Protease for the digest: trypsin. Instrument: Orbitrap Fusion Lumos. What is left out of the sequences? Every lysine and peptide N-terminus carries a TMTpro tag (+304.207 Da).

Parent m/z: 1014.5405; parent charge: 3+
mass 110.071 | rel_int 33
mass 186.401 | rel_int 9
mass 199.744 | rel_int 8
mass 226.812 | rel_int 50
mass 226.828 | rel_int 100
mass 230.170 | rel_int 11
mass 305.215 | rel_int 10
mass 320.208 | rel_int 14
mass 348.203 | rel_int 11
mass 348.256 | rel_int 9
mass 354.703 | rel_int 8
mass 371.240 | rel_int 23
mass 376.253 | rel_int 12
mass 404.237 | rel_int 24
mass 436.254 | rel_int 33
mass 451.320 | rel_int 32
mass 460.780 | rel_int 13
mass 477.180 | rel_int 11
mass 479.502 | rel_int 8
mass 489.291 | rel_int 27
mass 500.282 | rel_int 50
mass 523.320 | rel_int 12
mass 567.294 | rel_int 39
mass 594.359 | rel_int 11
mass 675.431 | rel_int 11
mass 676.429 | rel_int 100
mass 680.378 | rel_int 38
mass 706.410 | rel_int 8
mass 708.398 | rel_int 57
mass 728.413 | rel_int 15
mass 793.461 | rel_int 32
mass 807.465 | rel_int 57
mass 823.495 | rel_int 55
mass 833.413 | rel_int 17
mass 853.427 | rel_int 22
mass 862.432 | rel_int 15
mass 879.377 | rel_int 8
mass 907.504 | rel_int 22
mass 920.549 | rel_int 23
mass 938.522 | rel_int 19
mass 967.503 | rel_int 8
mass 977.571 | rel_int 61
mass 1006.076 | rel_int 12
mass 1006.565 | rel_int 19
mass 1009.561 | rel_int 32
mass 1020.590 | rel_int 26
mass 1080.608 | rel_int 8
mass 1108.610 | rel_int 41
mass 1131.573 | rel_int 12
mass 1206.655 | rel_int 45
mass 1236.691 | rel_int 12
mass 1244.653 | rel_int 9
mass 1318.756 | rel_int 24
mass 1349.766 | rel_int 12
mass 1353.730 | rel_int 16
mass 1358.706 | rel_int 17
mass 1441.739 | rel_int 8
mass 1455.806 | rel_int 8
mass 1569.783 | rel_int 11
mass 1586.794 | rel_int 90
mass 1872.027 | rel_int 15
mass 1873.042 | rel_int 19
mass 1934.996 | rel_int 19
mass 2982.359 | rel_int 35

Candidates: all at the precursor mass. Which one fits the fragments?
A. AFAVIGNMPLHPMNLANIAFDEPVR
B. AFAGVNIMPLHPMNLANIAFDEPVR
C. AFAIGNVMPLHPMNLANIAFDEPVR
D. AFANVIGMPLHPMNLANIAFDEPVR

D

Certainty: near certain
Identified fragments:
* 1586.794 = y14
* 977.571 = b7
* 807.465 = b5
* 708.398 = b4
* 500.282 = y4
* 1108.610 = b8
* 110.071 = Imm-H
* 1318.756 = b10
* 920.549 = b6
* 371.240 = y3
* 853.427 = y15-H2O++
* 833.413 = y7
* 1358.706 = y12
* 728.413 = b11++
* 862.432 = y15++
* 1131.573 = y10
* 523.320 = b2
* 376.253 = b1
* 1569.783 = y14-NH3
* 594.359 = b3
* 348.203 = internal PLH
* 305.215 = whole tag
* 348.256 = a1
* 1244.653 = y11
* 1455.806 = b11
* 967.503 = y17++
Probable second peptide in the scan: MMILNLADFPGAK/2 at m/z 1015.08, with y1 451.320, b2 567.294, y4 676.429, b3 680.378, b4 793.461, y5 823.495, b5 907.504, y6 938.522, y7 1009.561, b6 1020.590, b8 1206.655, y9 1236.691, y10 1349.766